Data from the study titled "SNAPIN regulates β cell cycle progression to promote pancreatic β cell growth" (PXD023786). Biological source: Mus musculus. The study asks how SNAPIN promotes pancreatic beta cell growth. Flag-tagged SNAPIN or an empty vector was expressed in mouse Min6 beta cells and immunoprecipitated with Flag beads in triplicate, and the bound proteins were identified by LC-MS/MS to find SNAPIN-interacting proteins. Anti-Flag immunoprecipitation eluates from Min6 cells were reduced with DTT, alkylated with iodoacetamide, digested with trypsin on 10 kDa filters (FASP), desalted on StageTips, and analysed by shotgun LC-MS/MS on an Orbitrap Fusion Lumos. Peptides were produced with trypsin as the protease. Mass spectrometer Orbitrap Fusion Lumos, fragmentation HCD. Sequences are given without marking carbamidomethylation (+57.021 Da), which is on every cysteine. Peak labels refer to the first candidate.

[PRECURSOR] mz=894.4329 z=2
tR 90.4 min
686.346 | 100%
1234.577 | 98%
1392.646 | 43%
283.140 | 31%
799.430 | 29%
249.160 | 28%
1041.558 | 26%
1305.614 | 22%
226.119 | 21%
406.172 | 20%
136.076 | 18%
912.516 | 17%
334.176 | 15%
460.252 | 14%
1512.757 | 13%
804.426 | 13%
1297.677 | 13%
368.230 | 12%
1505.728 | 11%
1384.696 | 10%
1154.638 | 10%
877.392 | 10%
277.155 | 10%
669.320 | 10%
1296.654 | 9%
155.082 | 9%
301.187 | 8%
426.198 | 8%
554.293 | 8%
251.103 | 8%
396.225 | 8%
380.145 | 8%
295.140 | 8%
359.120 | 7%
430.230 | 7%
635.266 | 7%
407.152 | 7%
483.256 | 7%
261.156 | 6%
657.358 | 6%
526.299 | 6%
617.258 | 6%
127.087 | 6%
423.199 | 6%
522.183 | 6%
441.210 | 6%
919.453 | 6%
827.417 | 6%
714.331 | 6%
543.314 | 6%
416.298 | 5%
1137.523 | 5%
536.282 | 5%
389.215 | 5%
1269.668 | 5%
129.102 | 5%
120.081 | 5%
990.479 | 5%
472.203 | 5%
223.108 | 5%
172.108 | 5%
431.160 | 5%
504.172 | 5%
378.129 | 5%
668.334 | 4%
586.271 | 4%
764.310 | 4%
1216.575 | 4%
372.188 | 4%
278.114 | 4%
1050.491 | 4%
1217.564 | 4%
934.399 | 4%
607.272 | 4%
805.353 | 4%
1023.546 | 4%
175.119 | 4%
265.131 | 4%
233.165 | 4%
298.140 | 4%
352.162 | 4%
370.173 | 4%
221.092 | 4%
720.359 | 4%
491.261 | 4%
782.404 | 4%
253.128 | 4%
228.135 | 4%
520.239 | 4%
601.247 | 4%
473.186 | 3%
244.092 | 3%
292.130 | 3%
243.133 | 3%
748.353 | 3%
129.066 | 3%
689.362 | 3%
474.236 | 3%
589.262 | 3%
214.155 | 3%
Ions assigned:
mz,ion
120.08,imm F
127.09,a2
129.10,y1-H2O
155.08,b2
265.13,b3-H2O
283.14,b3
301.19,y3
368.23,a4
396.23,b4
430.23,y4
431.16,internal PSMD
483.26,b5
526.30,a6
536.28,b6-H2O
543.31,y5
554.29,b6
657.36,y6
804.43,y7
919.45,y8
1050.49,y9
1137.52,y10
1216.58,y11-H2O
1234.58,y11
1305.61,y12
1392.65,y13
1505.73,y14
Top hit: GPQISAPSMDFNLEGPK
Est. probability: 99%
Modified residues: none
Bond coverage: 13 of 16
Protein match: AHNAK nucleoprotein (Ahnak, E9Q616)
Protein positions: 5224-5240
Neutral mass: 1786.851 Da
Order taken from the database: G1-P2, G15-K17